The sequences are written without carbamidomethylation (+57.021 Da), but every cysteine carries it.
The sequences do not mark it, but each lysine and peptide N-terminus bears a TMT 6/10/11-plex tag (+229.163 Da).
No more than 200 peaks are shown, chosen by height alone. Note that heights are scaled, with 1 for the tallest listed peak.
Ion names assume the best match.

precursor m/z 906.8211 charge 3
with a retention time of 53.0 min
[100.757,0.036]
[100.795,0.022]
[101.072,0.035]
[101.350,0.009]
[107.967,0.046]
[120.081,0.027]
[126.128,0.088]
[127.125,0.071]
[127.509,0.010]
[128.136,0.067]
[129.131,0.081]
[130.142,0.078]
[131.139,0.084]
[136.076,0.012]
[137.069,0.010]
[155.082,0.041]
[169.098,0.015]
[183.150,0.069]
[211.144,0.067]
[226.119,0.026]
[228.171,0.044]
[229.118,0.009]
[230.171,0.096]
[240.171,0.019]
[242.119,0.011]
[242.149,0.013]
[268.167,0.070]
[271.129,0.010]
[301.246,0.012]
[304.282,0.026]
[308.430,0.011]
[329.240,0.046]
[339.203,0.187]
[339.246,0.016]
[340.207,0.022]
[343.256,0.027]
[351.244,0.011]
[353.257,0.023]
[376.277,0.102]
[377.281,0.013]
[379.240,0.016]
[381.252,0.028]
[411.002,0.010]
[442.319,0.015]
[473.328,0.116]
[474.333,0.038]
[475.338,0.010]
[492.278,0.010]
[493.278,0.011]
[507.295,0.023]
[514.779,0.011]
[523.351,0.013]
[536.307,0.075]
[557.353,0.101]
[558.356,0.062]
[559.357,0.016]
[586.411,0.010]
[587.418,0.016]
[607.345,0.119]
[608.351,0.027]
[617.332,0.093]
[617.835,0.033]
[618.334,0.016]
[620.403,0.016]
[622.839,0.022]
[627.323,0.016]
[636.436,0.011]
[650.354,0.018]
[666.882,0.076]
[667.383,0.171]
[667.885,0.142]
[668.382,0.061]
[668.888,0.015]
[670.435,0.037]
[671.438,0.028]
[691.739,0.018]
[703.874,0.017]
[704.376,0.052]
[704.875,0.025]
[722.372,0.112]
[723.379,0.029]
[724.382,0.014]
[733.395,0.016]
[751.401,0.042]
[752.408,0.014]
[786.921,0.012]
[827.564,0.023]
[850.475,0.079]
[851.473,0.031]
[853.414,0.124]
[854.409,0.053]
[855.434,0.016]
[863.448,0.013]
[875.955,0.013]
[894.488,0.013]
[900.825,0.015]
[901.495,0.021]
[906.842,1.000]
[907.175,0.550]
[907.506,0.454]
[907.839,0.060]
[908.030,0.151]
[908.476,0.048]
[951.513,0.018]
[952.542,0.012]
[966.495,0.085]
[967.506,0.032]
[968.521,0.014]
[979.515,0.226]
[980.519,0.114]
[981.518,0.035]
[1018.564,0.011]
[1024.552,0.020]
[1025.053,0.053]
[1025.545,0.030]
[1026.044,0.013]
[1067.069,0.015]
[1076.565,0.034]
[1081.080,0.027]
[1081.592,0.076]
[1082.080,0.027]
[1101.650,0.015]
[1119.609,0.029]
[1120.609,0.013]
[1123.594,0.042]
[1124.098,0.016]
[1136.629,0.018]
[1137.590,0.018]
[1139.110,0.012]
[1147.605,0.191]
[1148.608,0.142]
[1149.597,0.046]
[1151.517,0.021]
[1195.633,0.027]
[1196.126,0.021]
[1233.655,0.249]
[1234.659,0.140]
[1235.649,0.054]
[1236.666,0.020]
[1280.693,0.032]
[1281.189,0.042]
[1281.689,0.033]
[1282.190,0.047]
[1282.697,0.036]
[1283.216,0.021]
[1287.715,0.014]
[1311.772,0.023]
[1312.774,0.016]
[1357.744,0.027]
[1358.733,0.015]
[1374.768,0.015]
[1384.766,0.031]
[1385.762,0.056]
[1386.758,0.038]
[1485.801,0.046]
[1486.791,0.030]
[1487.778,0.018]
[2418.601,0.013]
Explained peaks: 101.072 is Q immonium | 120.081 is F immonium | 126.128 is reporter | 127.125 is reporter | 128.136 is reporter | 129.131 is reporter | 130.142 is reporter | 131.139 is reporter | 230.171 is cleaved tag | 268.167 is int. PGL | 339.203 is int. PLQ | 340.207 is int. PLQ 13C | 343.256 is b1 | 376.277 is y1 | 377.281 is y1 13C | 381.252 is int. PGLL | 493.278 is int. PLQPG | 507.295 is int. PAPLQ | 536.307 is y2 | 607.345 is y3 | 608.351 is y3 13C | 617.332 is y9++ | 617.835 is y9++ 13C | 618.334 is y9++ 13C2 | 627.323 is int. PGLLMD | 650.354 is b3 | 722.372 is y4 | 723.379 is y4 13C | 724.382 is y4 13C2 | 733.395 is b4-H2O | 751.401 is b4 | 752.408 is b4 13C | 850.475 is b5 | 851.473 is b5 13C | 853.414 is y5 | 900.825 is p-H2O+++ | 951.513 is a6 | 966.495 is y6 | 967.506 is y6 13C | 979.515 is b6 | 980.519 is b6 13C | 981.518 is b6 13C2 | 1076.565 is b7 | 1119.609 is a8 | 1120.609 is a8 13C | 1147.605 is b8 | 1148.608 is b8 13C | 1233.655 is y9 | 1234.659 is y9 13C | 1357.744 is b10 | 1485.801 is b11
Call: LFCTVEPAPLQPGLLMDACK
Probability correct: 0.99
Close rivals: n/a
Molecular formula: C116[13C]8H202N26[15N]2O33S3; Calculated monoisotopic mass: 2717.4360 Da; Precursor error: +2.0 ppm; Intensity explained: 39%; Cleavages seen: 15 of 19; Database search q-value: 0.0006; Source protein: E3 ubiquitin-protein ligase TRIM35 (Trim35, Q5RKG6); Residues: 263-282; Precursor neutral mass: 2717.441 Da; Order taken from the database: F2-C3, P9-L10, P12-L14

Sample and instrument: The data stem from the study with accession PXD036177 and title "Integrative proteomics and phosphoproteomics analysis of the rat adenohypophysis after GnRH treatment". Origin (species): Rattus norvegicus. Conditions of this sample: material: adenohypophysis; multiplexed conditions: negative control and GnRH (gonadorelin) treated. Digestion protease: trypsin. Setup: Q Exactive HF, HCD.